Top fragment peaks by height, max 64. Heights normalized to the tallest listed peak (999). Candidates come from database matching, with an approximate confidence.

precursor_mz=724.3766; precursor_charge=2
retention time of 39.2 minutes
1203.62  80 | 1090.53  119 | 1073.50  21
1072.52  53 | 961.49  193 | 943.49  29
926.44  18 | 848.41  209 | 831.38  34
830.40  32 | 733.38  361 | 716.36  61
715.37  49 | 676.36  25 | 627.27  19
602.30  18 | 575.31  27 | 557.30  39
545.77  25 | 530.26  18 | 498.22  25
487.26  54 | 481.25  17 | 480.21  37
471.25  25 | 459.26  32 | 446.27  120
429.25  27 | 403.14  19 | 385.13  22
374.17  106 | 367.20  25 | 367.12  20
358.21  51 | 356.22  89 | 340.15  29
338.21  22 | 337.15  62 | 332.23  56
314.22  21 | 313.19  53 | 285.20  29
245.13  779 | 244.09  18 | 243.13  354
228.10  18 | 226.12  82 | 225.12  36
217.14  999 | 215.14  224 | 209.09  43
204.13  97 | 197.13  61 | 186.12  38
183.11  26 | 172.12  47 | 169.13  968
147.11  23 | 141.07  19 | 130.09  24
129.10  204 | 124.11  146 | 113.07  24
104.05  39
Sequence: LMIELDGTENKGK
Confidence in the match: 0.99
Modifications: none | Formula: C61H106N16O22S | Mass error: -0.1 ppm | Explained intensity: 73% | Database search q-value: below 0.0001 | Protein match: Enolase (eno, A0A0B6AWN1) | Residues: 93-105 | Neutral mass: 1446.739 Da
Ions assigned:
* 104.05 = imm(M)
* 129.10 = y1-H2O
* 130.09 = y1-NH3
* 147.11 = y1
* 186.12 = y2-H2O
* 204.13 = y2
* 215.14 = internal IE-CO
* 217.14 = a2
* 225.12 = internal IE-H2O
* 243.13 = internal IE
* 244.09 = internal EN
* 245.13 = b2
* 314.22 = y3-H2O
* 332.23 = y3
* 338.21 = internal IEL-H2O
* 356.22 = internal IEL
* 358.21 = b3
* 367.20 = y7 2+
* 374.17 = internal MIE
* 403.14 = internal DGTE
* 429.25 = y4-NH3
* 446.27 = y4
* 459.26 = a4
* 471.25 = internal IELD
* 481.25 = y9 2+
* 487.26 = b4
* 545.77 = y10 2+
* 557.30 = y5-H2O
* 575.31 = y5
* 676.36 = y6
* 715.37 = b6
* 716.36 = y7-NH3
* 733.38 = y7
* 830.40 = y8-H2O
* 831.38 = y8-NH3
* 848.41 = y8
* 943.49 = y9-H2O
* 961.49 = y9
* 1072.52 = y10-H2O
* 1073.50 = y10-NH3
* 1090.53 = y10
* 1203.62 = y11

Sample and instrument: The sample analysed here came from Priestia megaterium NBRC 15308 = ATCC 14581. Digest: trypsin. Source instrument: Q Exactive.